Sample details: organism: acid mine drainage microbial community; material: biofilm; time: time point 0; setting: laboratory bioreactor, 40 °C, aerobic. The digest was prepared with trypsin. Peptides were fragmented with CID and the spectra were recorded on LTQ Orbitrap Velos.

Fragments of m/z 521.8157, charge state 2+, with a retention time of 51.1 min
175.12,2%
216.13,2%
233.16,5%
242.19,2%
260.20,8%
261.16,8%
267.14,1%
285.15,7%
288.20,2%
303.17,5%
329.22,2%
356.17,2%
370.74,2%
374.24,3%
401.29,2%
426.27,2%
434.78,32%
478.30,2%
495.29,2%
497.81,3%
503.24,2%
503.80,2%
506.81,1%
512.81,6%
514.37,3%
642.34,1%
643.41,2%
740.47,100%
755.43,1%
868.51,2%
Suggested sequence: SSKPELLLR 0.99
PTMs: none
Calculated mass: 1041.6182 Da
Error: -1.3 ppm
Matched intensity: 81%
Bonds covered: 8 of 8
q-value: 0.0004
Precursor neutral mass: 1041.617 Da
Order taken from the database: none
Ion assignments: y1 at 175.12 | int(SK) at 216.13 | b3-H2O at 285.15 | y2 at 288.20 | b3 at 303.17 | y6^2+ at 370.74 | y3 at 401.29 | y7-NH3^2+ at 426.27 | y7^2+ at 434.78 | y8^2+ at 478.30 | precursor-H2O^2+ at 512.81 | y4 at 514.37 | b6 at 642.34 | y5 at 643.41 | y6 at 740.47 | b7 at 755.43 | b8 at 868.51